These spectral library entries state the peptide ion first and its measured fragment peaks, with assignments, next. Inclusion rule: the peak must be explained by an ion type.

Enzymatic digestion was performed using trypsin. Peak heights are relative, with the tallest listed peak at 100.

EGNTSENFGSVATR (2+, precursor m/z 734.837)
120.079 16 imm(F)
175.119 21 y1
347.204 24 y3
384.152 19 b4-18
533.309 12 y5
590.328 84 y6
737.395 50 y7
834.409 12 y8-17
851.438 88 y8
962.463 17 y9-18
980.480 61 y9
1049.498 13 y10-18
1067.511 100 y10
1168.566 35 y11
P(correct): 99%

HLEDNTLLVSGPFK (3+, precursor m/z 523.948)
110.070 19 imm(H)
120.081 100 imm(F)
129.102 52 y1-18
147.113 18 y1
223.154 12 a2
251.150 27 b2
391.234 19 y3
448.256 31 y4
495.222 16 b4
535.288 58 y5
609.262 25 b5
634.357 44 y6
692.297 39 b6-18
710.311 44 b6
747.440 52 y7
823.398 13 b7
P(correct): 99%